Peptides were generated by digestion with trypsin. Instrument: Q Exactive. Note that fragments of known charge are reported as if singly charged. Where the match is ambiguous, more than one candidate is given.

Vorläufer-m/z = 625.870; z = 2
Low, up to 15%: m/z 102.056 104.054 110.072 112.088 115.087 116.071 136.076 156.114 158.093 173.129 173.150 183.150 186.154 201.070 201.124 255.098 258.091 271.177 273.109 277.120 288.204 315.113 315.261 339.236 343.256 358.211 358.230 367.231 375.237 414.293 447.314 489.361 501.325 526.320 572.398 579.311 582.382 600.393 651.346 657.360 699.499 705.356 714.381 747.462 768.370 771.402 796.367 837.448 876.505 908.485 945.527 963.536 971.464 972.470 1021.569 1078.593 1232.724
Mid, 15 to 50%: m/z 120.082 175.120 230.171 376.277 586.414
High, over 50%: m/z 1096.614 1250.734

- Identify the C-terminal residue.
  It is arginine (R).

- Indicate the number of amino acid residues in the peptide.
  9 amino acid residues.

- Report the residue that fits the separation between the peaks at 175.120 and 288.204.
  Taking the difference yields 113.084, in agreement with leucine or isoleucine (L/I), residue mass 113.084.

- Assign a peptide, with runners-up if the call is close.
  (+229.16)-LASVFESLR
Conf.: near certain

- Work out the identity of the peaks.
  immonium E = 102.056, immonium R-NH3 = 112.088, immonium F = 120.082, y1-NH3 = 158.093, y1 = 175.120, intact tag = 230.171, y2-NH3 = 271.177, y2 = 288.204, a1 = 315.261, b1 = 343.256, y3-NH3 = 358.211, y3 = 375.237, b2 = 414.293, b3 = 501.325, a4 = 572.398, b4-H2O = 582.382, b4 = 600.393, y5 = 651.346, b5 = 747.462, y7 = 837.448, b6 = 876.505, y8 = 908.485, b7-H2O = 945.527, b7 = 963.536, parent = 1250.734

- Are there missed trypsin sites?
  Missed sites: 0.